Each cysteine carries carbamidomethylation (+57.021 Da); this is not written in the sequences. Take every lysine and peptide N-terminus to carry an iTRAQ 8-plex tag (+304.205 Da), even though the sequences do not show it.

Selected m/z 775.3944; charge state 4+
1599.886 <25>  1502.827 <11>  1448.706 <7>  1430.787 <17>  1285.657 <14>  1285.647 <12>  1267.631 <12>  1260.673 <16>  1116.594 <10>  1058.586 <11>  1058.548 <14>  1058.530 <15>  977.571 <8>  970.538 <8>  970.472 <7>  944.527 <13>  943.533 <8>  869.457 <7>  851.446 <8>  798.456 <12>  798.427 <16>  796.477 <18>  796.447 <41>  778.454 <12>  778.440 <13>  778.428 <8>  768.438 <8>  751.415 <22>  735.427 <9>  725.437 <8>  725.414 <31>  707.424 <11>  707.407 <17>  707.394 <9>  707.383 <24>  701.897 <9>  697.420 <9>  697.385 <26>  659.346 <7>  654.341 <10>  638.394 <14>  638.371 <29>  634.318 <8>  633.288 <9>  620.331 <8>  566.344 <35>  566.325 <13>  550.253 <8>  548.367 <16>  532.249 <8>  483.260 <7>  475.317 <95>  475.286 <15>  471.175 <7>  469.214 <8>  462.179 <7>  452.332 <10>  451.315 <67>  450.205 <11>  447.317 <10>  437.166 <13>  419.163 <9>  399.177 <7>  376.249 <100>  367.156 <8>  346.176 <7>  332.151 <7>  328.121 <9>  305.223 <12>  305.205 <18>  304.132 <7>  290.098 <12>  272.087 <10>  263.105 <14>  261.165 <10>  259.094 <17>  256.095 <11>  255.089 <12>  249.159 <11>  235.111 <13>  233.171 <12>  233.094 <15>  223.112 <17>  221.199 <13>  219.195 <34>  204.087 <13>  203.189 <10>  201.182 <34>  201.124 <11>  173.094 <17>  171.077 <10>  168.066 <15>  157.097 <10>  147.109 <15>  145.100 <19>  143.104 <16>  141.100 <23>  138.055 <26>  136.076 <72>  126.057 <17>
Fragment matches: y1+ 451.315; y2+ 566.344; y3+ 697.385; y4+ 798.427; y5+ 869.457; y9+ 1285.657; b1+ 376.249; b2+ 475.317; b3+ 638.371; b4+ 725.414; b5+ 796.447; b7+ 1058.548; y5-H2O+ 851.446; y9-H2O+ 1267.631; y9-H2O++ 634.318; b4-H2O+ 707.407; b5-H2O+ 778.440; b10-H2O+ 1285.647; b11-H2O+ 1448.706; a2+ 447.317; a4+ 697.420; int(SSD-H2O) 272.087; int(SSD) 290.098; int(ATM) 304.132; int(FSSD) 437.166; imm Y 136.076
Candidates, best first:
1. AVYSAFDGTSYLFSSDITATMDK - almost certain
Modified residues: only the fixed ones
Calculated mass: 3097.5415 Da
Error: +2.2 ppm
Explained intensity: 42%
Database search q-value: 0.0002
Source protein: UspA domain-containing protein (Ahy_A09g044815, A0A445BKW2)
Organism: Arachis hypogaea
Order not fixed by the main ion series: F6-D7, G8-S14, S15-T18

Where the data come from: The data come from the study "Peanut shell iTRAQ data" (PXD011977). Source organism: Arachis hypogaea. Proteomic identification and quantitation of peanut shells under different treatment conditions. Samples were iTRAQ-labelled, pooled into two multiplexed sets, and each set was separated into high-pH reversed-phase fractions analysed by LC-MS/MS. Protein cleavage by trypsin. MS used: TripleTOF 5600.